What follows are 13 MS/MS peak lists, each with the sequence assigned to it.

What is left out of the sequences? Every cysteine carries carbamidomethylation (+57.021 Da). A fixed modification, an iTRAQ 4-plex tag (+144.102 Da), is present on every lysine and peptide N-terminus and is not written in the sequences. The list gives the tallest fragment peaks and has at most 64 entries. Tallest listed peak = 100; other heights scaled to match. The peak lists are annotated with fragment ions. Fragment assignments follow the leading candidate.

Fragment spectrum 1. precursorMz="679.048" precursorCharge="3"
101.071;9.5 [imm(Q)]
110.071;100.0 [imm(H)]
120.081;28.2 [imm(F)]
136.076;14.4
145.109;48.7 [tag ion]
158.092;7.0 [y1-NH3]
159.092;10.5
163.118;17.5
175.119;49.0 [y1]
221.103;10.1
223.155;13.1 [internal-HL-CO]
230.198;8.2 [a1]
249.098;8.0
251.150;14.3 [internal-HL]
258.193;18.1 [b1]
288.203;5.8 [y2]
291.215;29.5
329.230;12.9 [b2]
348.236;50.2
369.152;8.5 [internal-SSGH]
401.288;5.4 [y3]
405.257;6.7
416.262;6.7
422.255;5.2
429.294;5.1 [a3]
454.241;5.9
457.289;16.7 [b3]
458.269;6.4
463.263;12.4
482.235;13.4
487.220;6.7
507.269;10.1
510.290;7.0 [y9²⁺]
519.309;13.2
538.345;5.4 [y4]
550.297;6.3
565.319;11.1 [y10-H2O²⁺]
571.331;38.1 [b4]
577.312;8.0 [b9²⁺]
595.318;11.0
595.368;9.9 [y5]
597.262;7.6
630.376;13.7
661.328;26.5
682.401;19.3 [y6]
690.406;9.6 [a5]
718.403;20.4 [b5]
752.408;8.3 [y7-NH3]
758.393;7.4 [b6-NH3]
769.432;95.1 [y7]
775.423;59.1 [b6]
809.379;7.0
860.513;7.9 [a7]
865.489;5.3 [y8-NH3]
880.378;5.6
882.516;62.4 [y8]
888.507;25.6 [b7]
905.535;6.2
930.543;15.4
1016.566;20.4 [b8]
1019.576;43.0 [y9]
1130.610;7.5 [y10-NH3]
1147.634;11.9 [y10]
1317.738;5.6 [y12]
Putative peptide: IAQNFGLQHLSSGHLLR [confident]
Formula: C88[13C]3H147N28[15N]O24 | Calculated monoisotopic mass: 2034.1245 Da | Backbone bonds with an ion: 16 of 16 | Species: Mus musculus

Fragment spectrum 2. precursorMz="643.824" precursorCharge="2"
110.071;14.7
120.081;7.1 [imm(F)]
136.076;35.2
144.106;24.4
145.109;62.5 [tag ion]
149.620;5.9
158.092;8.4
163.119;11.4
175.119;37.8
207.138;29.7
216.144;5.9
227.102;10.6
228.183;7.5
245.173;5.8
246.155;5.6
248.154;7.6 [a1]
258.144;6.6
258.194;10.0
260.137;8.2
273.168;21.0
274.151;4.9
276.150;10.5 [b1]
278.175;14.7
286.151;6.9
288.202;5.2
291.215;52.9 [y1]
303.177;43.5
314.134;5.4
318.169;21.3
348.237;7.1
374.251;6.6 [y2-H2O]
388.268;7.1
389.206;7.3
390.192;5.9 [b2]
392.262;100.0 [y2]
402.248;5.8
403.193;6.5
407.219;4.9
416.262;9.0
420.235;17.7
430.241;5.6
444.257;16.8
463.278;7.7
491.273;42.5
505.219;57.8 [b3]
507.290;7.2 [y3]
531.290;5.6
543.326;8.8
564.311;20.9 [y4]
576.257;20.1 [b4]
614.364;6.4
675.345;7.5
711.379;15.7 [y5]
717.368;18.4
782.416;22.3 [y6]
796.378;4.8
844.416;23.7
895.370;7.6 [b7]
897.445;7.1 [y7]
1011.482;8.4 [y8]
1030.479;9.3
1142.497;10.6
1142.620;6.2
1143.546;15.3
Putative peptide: MNDAFGDTK [fairly confident]
Formula: C49[13C]6H87N13[15N]2O18S | Calculated monoisotopic mass: 1285.6216 Da | Backbone bonds with an ion: 8 of 8 | Species: Mus musculus

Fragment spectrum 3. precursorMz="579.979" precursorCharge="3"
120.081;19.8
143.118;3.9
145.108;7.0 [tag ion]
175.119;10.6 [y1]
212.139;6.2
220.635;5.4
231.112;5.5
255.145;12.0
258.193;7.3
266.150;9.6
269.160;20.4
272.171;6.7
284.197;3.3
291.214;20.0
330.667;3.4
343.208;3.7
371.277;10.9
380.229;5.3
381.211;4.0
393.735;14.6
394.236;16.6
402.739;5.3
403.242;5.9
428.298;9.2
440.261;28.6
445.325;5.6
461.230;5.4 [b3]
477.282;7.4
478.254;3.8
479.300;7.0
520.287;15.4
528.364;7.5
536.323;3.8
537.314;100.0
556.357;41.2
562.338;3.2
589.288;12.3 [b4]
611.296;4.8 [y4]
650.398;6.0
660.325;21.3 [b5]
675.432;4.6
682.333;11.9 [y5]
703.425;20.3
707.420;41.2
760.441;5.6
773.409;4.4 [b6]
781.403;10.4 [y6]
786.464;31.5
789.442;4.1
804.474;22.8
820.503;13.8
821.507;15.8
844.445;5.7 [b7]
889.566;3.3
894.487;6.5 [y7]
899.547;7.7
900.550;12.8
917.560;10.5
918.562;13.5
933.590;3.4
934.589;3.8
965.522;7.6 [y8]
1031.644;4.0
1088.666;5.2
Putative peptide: MNAQAIALVACYLR [fairly confident]
Formula: C73[13C]3H128N21[15N]O20S2 | Calculated monoisotopic mass: 1736.9188 Da | Backbone bonds with an ion: 9 of 13 | Species: Mus musculus

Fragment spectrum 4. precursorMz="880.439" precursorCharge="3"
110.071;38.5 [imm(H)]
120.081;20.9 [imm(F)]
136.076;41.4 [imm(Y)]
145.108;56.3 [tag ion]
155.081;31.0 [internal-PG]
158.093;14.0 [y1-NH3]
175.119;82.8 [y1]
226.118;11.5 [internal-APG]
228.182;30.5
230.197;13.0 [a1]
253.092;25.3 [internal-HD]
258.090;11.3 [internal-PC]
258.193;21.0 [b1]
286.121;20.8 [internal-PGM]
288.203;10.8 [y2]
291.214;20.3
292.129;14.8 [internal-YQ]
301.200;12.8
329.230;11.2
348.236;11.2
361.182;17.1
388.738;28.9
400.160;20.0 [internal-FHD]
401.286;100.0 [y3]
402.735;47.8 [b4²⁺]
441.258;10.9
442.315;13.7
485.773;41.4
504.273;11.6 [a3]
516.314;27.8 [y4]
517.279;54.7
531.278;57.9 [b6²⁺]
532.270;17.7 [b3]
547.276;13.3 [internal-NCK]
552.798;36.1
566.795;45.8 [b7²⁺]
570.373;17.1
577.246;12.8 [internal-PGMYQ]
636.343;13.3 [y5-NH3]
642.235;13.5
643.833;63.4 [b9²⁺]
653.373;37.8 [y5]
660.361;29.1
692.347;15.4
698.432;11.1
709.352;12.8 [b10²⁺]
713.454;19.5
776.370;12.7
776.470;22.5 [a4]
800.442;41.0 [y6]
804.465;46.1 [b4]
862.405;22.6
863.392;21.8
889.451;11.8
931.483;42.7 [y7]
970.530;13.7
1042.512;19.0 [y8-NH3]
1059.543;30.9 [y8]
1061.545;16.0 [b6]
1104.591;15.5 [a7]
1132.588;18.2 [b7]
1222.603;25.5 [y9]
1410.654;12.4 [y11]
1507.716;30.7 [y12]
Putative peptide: LNCKPCAPGMYQMFHDLLR [confident]
Formula: C110[13C]6H183N31[15N]2O29S4 | Calculated monoisotopic mass: 2638.2884 Da | Backbone bonds with an ion: 16 of 18 | Species: Mus musculus

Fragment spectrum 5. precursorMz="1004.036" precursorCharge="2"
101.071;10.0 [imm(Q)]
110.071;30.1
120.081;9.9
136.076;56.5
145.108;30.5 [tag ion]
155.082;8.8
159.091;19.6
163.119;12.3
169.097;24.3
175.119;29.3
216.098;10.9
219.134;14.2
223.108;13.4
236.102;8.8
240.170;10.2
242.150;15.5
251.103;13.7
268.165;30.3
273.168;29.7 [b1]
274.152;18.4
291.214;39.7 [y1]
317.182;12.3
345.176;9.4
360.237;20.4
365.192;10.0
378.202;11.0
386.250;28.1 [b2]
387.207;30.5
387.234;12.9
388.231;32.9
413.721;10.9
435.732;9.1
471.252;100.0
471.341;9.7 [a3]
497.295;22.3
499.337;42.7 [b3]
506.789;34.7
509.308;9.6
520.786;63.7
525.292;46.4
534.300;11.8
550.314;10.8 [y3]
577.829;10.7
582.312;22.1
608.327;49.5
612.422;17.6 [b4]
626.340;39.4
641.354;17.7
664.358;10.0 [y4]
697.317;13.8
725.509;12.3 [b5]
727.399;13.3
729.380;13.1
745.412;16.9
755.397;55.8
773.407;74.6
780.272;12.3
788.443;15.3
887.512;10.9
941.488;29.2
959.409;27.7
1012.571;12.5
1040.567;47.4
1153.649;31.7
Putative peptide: QLLLLLCSEENMQK [fairly confident]
Formula: C81[13C]6H151N21[15N]2O26S2 | Calculated monoisotopic mass: 2006.0784 Da | Backbone bonds with an ion: 8 of 13 | Species: Mus musculus

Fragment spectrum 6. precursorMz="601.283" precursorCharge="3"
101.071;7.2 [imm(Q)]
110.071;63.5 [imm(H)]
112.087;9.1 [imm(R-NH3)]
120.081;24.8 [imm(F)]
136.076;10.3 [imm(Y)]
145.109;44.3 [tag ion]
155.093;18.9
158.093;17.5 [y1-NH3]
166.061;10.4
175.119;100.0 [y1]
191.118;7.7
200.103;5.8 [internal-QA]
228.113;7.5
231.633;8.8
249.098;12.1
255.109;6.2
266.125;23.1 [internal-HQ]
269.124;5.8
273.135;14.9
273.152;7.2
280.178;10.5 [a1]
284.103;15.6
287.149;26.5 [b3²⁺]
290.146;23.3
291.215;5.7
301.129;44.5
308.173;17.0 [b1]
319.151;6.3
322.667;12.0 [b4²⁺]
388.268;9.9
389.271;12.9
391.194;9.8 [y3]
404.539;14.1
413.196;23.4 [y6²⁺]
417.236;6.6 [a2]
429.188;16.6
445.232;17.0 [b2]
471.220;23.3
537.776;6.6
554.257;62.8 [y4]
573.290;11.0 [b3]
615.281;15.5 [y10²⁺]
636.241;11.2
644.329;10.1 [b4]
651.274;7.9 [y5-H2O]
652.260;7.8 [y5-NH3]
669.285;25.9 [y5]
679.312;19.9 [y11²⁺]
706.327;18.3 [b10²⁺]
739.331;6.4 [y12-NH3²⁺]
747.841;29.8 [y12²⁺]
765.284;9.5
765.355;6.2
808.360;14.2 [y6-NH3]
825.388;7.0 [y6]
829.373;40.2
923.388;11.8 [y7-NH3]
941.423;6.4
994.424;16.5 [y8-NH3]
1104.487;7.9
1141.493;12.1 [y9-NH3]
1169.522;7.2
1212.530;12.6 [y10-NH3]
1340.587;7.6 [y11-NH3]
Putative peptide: YHQAFADRDYSER [confident]
Formula: C76[13C]3H112N23[15N]O25 | Calculated monoisotopic mass: 1800.8301 Da | Backbone bonds with an ion: 9 of 12 | Species: Mus musculus

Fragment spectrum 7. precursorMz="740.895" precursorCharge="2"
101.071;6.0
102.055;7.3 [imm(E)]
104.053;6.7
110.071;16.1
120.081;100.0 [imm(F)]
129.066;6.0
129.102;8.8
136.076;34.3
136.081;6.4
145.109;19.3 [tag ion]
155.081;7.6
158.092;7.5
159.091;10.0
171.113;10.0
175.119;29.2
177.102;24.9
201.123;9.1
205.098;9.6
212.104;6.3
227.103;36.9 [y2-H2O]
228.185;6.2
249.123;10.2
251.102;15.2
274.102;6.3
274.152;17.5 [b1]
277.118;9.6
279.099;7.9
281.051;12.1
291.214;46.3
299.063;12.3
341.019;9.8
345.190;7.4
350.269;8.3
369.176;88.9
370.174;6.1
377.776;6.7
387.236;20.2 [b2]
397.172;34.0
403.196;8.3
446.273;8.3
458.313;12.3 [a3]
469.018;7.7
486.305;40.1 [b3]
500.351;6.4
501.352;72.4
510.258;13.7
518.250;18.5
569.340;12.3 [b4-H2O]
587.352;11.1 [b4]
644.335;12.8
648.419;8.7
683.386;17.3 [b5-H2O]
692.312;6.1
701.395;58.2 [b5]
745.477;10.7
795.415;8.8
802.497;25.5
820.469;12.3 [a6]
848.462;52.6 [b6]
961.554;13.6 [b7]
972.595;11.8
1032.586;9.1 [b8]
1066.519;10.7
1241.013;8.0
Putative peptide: EIVTNFLAGFEP [confident]
Formula: C67[13C]3H105N14[15N]O20 | Calculated monoisotopic mass: 1479.7731 Da | Backbone bonds with an ion: 8 of 11 | Species: Mus musculus

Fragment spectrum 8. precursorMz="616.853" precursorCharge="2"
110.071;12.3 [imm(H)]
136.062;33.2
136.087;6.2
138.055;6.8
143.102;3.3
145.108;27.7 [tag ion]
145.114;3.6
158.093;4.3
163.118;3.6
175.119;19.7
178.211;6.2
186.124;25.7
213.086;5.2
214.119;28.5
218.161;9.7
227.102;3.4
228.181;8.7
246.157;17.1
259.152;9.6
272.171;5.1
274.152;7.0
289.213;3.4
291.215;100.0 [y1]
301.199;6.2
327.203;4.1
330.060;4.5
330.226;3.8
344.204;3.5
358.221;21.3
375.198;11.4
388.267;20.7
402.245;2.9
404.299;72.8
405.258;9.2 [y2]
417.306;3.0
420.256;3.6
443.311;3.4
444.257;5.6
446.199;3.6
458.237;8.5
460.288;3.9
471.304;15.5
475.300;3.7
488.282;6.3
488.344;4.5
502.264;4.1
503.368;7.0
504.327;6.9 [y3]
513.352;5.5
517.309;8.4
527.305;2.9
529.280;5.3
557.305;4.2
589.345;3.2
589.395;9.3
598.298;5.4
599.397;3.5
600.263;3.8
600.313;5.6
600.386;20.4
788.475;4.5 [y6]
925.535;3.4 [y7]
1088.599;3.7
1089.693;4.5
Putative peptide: YHGQVVNK [confident]
Formula: C50[13C]6H89N15[15N]2O14 | Calculated monoisotopic mass: 1231.6917 Da | Backbone bonds with an ion: 5 of 7 | Species: Mus musculus

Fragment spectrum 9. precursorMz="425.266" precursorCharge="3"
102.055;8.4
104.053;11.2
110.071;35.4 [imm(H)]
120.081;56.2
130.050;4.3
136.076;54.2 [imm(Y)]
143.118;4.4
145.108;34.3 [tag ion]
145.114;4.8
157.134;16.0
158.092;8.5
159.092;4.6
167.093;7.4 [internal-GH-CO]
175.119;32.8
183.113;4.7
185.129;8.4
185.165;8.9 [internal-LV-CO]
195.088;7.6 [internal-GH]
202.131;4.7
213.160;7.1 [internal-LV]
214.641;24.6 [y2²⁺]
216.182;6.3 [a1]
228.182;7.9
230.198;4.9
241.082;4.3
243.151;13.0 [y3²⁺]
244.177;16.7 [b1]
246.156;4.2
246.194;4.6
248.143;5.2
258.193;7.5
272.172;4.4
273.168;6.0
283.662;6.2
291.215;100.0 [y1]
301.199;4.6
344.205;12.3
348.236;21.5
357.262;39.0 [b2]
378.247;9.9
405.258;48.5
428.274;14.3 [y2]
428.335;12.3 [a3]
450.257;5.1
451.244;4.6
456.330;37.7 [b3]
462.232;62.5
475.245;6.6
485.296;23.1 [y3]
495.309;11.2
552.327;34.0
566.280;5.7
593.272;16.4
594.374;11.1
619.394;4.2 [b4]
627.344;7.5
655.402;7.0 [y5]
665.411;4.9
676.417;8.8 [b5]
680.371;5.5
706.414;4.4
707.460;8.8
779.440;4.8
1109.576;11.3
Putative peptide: VLVYGLGHK [confident]
Formula: C55[13C]6H100N14[15N]2O13 | Calculated monoisotopic mass: 1272.7798 Da | Backbone bonds with an ion: 8 of 8 | Species: Mus musculus

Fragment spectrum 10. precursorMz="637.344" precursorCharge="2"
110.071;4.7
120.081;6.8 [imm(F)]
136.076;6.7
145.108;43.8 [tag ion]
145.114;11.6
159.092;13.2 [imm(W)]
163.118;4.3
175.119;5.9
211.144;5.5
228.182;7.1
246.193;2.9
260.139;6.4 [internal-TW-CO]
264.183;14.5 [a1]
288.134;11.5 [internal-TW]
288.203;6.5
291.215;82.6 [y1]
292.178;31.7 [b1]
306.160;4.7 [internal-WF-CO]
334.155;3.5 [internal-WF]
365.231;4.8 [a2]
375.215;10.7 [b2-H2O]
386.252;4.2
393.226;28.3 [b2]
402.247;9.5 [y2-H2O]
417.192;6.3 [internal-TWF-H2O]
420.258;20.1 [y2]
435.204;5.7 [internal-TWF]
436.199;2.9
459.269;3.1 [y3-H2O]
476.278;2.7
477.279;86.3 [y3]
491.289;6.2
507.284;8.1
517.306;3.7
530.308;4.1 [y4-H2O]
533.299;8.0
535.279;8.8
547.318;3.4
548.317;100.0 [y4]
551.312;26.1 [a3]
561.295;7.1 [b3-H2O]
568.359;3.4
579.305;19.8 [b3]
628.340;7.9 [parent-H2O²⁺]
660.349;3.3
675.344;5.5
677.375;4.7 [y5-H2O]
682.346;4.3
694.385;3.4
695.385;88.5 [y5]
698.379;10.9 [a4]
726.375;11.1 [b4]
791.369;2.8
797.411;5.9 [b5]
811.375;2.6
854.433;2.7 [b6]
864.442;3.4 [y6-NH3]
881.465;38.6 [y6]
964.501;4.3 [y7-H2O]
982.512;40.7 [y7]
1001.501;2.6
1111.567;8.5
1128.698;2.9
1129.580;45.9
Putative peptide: FTWFAGEK [confident]
Formula: C57[13C]6H88N12[15N]2O14 | Calculated monoisotopic mass: 1272.6746 Da | Backbone bonds with an ion: 7 of 7 | Species: Mus musculus

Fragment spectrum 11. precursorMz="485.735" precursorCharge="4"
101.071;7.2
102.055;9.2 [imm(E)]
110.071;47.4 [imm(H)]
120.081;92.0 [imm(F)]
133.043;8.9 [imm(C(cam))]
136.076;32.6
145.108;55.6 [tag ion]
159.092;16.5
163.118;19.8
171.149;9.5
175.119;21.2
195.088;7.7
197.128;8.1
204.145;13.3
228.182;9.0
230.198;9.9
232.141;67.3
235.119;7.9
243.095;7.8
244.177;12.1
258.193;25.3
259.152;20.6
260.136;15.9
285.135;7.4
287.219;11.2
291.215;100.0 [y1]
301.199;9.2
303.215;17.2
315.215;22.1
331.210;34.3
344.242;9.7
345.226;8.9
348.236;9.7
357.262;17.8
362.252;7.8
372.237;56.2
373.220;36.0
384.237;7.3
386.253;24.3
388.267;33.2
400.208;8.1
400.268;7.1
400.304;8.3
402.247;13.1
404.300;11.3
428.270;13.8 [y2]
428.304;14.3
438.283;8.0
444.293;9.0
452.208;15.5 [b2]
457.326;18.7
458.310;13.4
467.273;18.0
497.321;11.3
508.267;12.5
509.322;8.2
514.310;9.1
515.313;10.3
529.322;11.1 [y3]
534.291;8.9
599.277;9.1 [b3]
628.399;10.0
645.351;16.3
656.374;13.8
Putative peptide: FCFSNEFSTFTHK [fairly confident]
Formula: C84[13C]6H126N20[15N]2O24S | Calculated monoisotopic mass: 1938.9178 Da | Backbone bonds with an ion: 5 of 12 | Species: Mus musculus

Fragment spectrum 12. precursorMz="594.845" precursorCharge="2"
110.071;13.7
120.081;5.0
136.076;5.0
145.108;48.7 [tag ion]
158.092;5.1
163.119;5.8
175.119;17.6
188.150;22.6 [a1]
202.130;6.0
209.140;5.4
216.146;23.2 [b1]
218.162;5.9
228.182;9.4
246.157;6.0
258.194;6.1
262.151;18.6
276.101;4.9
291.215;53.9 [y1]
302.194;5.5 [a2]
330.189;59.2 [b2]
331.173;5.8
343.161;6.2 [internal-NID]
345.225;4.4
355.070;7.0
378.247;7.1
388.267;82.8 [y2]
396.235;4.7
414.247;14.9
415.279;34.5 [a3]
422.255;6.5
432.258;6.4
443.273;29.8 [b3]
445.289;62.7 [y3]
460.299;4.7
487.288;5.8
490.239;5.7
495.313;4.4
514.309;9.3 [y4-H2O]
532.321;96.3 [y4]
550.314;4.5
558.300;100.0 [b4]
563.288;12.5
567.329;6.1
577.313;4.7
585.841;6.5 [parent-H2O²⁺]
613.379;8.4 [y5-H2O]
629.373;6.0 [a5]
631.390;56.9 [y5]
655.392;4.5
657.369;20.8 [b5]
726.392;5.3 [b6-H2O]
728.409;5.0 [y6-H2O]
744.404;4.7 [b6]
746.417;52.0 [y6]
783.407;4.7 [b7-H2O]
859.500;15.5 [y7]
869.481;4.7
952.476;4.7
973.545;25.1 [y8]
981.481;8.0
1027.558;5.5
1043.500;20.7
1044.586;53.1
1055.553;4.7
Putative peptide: ANIDVSGPK [confident]
Formula: C46[13C]6H89N13[15N]2O16 | Calculated monoisotopic mass: 1187.6754 Da | Backbone bonds with an ion: 8 of 8 | Species: Mus musculus

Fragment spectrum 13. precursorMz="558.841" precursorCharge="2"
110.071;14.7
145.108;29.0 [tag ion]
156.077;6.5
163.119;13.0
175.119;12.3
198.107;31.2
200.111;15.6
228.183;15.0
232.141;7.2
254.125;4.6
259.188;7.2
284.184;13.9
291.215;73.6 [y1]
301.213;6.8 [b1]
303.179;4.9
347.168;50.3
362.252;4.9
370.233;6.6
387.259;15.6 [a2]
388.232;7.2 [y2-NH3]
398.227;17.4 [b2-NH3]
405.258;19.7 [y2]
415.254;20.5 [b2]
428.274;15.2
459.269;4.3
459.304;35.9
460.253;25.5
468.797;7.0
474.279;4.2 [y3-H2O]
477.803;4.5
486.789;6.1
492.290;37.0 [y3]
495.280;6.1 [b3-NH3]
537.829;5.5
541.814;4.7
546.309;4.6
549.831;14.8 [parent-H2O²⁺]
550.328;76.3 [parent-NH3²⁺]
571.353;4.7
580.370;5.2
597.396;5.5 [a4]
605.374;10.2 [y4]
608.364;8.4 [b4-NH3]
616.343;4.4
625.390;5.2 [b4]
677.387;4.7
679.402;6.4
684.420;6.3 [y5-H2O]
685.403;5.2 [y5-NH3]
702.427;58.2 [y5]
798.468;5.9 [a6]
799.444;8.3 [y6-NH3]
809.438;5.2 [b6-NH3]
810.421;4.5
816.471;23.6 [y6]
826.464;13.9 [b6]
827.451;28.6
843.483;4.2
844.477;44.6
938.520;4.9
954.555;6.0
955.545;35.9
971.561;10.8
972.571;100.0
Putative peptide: RNPLSNK [confident]
Formula: C42[13C]6H85N15[15N]2O13 | Calculated monoisotopic mass: 1115.6655 Da | Backbone bonds with an ion: 6 of 6 | Species: Mus musculus

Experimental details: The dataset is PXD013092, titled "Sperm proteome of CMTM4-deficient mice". The sample was obtained from Mus musculus. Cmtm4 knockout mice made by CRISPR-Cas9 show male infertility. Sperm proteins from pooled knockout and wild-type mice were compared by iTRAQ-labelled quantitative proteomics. Recorded for this sample: material: sperm; itraq mix: Cmtm4 knockout and wild type. Proteins were proteolysed with trypsin. Spectrometer: Q Exactive.